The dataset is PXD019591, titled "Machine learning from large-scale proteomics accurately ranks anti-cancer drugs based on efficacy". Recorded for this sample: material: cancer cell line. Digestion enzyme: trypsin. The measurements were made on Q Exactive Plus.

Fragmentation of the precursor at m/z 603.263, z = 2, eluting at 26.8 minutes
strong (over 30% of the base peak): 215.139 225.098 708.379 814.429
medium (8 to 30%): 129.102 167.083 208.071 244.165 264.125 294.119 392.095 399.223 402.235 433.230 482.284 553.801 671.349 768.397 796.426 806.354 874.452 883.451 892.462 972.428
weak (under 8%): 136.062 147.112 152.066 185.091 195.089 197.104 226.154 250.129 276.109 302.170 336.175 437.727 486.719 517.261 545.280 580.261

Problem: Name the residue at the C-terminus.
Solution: K, that is, lysine.

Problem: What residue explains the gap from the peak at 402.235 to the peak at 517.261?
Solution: The residue mass of aspartate (D) is 115.027, which matches the gap of 115.026.

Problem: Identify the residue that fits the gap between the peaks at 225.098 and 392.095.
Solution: The gap equals 166.997 and corresponds to serine (S) with phosphorylation, which has a residue mass of 166.998.

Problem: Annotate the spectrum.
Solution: 129.102 = y1-H2O+, 147.112 = y1+, 197.104 = a2+, 225.098 = b2+, 226.154 = y2-H2O+, 244.165 = y2+, 250.129 = y5-H2O++, 294.119 = b3-H3PO4+, 392.095 = b3+, 402.235 = y4+, 517.261 = y5+, 796.426 = y8-H2O+, 814.429 = y8+, 883.451 = y9-H3PO4+

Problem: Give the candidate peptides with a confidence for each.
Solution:
1) SHS(+79.97)PSIDGTPK (99%)

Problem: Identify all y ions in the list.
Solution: y1, y2, y4, y5 and y8.

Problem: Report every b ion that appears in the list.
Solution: b2 and b3.

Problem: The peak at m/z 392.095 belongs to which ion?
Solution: What appears at m/z 392.095 is b3+, namely the first 3 residues (SHS), charge 1+.

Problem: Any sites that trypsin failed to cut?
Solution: No site was missed.